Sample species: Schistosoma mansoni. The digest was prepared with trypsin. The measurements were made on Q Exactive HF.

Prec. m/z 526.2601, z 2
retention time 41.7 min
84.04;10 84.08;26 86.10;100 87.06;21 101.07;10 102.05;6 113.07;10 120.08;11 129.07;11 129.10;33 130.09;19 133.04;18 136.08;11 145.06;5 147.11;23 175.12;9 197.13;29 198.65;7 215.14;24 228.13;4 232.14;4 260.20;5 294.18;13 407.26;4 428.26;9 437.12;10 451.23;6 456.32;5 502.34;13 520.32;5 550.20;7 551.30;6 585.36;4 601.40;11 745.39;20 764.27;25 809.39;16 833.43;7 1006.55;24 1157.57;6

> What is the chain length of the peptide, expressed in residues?
It contains 8 residues.

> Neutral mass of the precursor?
The neutral mass is 1050.506 Da, from (m/z − 1.00728) × 2.

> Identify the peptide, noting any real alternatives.
EIC(+57.02)EM(+15.99)LLK (99%)

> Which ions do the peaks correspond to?
84.04: immonium E-18, 84.08: immonium K-17, 86.10: immonium L/I, 102.05: a1, 129.10: y1-18, 130.09: y1-17, 133.04: immonium C(cam), 147.11: y1, 215.14: a2, 260.20: y2, 437.12: int(C(+57.02)EM(+15.99)), 456.32: y4-64, 520.32: y4, 550.20: int(IC(+57.02)EM(+15.99)), 585.36: y5-64, 745.39: y6-64, 809.39: y6